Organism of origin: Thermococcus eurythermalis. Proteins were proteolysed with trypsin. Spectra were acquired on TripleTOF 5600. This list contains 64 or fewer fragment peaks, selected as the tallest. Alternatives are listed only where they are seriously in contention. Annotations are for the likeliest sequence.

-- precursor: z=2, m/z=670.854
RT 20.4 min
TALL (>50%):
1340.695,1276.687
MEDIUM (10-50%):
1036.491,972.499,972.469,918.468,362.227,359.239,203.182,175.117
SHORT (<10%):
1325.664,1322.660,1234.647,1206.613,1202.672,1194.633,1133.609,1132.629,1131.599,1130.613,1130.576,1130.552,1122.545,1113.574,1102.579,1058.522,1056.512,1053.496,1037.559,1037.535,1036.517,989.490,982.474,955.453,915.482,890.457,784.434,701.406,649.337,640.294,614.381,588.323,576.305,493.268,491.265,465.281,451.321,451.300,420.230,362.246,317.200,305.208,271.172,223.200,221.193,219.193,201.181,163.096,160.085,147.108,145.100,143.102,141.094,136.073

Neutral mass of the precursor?
1339.693 Da, calculated as (m/z − 1.00728) × 2.

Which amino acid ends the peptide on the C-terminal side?
Arginine, symbol R.

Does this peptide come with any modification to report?
Yes, the peptide has an iTRAQ 8-plex tag on the N-terminus and oxidation on M3.

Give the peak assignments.
- precursor, 1340.695
- y3, 359.239
- y1, 175.117
- b7-NH3, 1036.491
- b6-CH4SO, 918.468
- b2, 493.268
- b7, 1053.496
- b8-CH4SO, 1102.579
- b6, 982.474
- y2-NH3, 271.172
- y6, 701.406
- a2, 465.281

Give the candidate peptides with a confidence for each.
1) [iTRAQ8plex]-GMM[Oxidation]LNDALR | 0.85

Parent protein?
Large ribosomal subunit protein uL22 (rpl22, A0A097QTH0), residues 42 to 50.